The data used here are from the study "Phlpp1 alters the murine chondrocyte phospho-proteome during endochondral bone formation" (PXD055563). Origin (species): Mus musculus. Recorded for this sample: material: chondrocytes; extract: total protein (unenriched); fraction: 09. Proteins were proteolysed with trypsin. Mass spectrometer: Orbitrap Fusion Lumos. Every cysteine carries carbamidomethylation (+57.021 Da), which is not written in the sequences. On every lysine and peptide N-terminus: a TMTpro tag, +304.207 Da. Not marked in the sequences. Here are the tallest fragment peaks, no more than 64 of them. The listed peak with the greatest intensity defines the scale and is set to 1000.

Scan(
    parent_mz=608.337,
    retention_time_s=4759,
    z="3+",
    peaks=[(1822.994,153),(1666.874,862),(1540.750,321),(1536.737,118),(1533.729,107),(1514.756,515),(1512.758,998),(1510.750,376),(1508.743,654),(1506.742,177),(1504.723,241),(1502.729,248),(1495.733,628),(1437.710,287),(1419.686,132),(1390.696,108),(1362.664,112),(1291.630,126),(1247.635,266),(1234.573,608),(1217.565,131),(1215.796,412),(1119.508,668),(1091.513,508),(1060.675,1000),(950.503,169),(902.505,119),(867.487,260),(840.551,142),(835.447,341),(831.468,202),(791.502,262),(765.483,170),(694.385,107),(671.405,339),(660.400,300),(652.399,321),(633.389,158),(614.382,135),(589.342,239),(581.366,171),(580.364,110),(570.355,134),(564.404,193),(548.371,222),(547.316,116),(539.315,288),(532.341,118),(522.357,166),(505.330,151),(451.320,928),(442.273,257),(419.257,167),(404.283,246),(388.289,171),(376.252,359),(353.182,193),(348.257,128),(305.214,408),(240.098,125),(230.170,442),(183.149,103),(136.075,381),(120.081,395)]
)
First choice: AGNFYVPAEPK with a sodium ion in place of a proton (+21.982 Da); the site is not settled [0.65]
Measured neutral mass: 1821.989 Da
Peak identities:
imm(F) 120.081
imm(Y) 136.075
tag ion 305.214
a1 348.257
b1 376.252
y1 451.320
b3 547.316
y2 548.371
b4 694.385
y5 867.487
precursor 1822.994